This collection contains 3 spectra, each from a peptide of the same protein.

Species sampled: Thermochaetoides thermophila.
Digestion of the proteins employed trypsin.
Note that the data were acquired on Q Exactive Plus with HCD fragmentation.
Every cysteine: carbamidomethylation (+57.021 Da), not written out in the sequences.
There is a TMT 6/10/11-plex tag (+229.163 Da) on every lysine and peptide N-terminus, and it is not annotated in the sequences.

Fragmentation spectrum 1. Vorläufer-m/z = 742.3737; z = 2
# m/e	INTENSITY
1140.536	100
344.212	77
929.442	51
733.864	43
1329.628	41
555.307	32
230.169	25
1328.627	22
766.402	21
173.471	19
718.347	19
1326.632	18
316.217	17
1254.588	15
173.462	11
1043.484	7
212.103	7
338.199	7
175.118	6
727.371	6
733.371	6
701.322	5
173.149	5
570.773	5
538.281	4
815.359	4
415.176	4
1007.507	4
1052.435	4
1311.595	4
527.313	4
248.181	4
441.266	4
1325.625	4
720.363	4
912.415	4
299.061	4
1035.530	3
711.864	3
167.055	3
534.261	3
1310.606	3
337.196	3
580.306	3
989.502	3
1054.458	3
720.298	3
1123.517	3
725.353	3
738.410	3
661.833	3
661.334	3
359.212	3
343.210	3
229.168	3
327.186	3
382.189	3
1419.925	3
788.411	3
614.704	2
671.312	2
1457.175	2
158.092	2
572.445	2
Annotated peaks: y1 +R at 175.118; y6 at 534.261; y8 +PS at 718.347; y10 +PN at 929.442; y11 +N at 1043.484; y12 +P at 1140.536; y12++ at 570.773; b1 +N at 344.212; b2 +P at 441.266; b3 +N at 555.307; b5 +PN at 766.402; b8 +PSG at 1007.507; y1-NH3 at 158.092; y8-NH3 at 701.322; y9-NH3 at 815.359; y10-NH3 at 912.415; y12-NH3 at 1123.517; b3-NH3 at 538.281; b8-H2O at 989.502; a1 at 316.217; a3 at 527.313; a5 at 738.410; prec-H2O++ at 733.371; prec-NH3++ at 733.864; PN internal at 212.103; intact tag at 230.169
Best hit: NPNPNPSGSTGGR
Reliability: 99%

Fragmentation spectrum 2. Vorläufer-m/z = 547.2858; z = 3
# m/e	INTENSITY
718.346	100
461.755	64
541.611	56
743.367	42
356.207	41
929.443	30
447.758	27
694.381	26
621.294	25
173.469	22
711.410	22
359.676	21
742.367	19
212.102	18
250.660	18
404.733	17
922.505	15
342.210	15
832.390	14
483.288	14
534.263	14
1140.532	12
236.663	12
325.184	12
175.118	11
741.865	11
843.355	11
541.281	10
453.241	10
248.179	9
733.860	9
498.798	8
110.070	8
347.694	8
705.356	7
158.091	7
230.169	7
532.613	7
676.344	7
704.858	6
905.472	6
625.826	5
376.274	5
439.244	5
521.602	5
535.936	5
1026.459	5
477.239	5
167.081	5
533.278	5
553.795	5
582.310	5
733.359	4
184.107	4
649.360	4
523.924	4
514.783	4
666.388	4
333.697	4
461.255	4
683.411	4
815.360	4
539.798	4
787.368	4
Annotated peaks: y1 +R at 175.118; y5 at 477.239; y6 +G at 534.263; y7 +S at 621.294; y8 +P at 718.346; y8++ at 359.676; y9 +N at 832.390; y10 +P at 929.443; y12 +PN at 1140.532; b2++ +RN at 250.660; b4 +PN at 711.410; b4++ at 356.207; b5++ +P at 404.733; b6 +N at 922.505; b6++ at 461.755; b8++ +PS at 553.795; b9++ +G at 582.310; b10++ +S at 625.826; b11++ +T at 676.344; b12++ +G at 704.858; y1-NH3 at 158.091; y9-NH3 at 815.360; y11-NH3 at 1026.459; b2-NH3 at 483.288; b4-NH3 at 694.381; b4-NH3++ at 347.694; b6-NH3 at 905.472; b6-NH3++ at 453.241; a4 at 683.411; prec-H2O+++ at 541.281; prec-NH3+++ at 541.611; NP-CO internal at 184.107; NP internal at 212.102; intact tag at 230.169; b12++ iso1 at 705.356
Best hit: RNPNPNPSGSTGGR
Reliability: 99%

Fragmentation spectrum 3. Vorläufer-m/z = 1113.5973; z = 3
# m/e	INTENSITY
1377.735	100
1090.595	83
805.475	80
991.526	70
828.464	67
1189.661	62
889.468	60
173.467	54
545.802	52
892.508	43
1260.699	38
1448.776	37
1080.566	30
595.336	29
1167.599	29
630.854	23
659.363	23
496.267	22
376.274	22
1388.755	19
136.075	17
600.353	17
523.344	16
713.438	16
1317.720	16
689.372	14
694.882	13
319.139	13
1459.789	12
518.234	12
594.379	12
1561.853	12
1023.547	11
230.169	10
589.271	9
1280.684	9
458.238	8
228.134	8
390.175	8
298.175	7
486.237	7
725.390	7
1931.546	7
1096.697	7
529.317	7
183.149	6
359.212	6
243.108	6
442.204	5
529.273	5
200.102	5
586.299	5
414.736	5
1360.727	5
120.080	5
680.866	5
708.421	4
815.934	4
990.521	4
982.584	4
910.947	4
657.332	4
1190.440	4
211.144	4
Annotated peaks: y1 +K at 376.274; y2 +F at 523.344; y3 +A at 594.379; y4 +N at 708.421; y5 +P at 805.475; y6 +S at 892.508; y7 +M at 1023.547; y8 +G at 1080.566; y9 +S at 1167.599; y10 +L at 1280.684; y11 +P at 1377.735; y11++ at 689.372; y12 +A at 1448.776; y13 +I at 1561.853; b1 +E at 359.212; b3 +LG at 529.317; b4 +A at 600.353; b5 +I at 713.438; b6 +D at 828.464; b7 +Y at 991.526; b8 +V at 1090.595; b9 +V at 1189.661; b10 +A at 1260.699; b11 +G at 1317.720; b12 +A at 1388.755; b13 +A at 1459.789; PL-CO internal at 183.149; AGA internal at 200.102; PL internal at 211.144; VAG internal at 228.134; AGN internal at 243.108; PLS internal at 298.175; GNF internal at 319.139; AGNF internal at 390.175; PLSGM internal at 486.237; immonium F at 120.080; immonium Y at 136.075; intact tag at 230.169
Best hit: ELGAIDYVVAGAAGNFIAPLSGMSPNAFK
Reliability: 99%

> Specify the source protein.
2,4-dienoyl-CoA reductase [(3E)-enoyl-CoA-producing] (CTHT_0030520, G0S3T0, Chaetomium thermophilum).

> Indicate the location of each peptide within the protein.
ELGAIDYVVAGAAGNFIAPLSGMSPNAFK (98-126), RNPNPNPSGSTGGR (153-166), NPNPNPSGSTGGR (154-166).

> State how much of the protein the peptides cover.
Residues covered: 43; residues in the protein: 320; coverage: 13%.